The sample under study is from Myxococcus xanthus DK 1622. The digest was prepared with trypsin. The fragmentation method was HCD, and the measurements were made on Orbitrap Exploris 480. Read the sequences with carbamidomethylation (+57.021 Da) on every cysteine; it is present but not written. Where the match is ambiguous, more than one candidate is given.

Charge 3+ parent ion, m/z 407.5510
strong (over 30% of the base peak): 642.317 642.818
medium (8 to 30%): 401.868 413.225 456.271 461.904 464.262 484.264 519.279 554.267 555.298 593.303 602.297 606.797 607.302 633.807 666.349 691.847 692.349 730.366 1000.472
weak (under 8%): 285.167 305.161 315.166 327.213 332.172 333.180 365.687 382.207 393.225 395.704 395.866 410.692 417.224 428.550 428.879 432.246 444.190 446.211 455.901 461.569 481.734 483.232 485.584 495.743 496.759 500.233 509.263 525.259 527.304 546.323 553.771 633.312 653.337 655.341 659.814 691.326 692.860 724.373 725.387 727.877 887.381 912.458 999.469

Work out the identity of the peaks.
mz,ion
315.17,y3-H2O
333.18,y3
395.70,y8-H2O^2+
401.87,parent-NH3^3+
413.23,b4
432.25,y4
456.27,a5
484.26,b5
509.26,b10^2+
519.28,y5
527.30,a6
555.30,b6
666.35,y6
1000.47,b10-NH3

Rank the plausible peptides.
RAANAAFSVEGK
Est. probability: 99%

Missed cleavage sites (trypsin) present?
1 missed, following R1.

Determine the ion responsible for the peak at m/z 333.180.
It is y3 at m/z 333.180: the last 3 residues (EGK), charge 1+.

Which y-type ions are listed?
y3, y4, y5 and y6.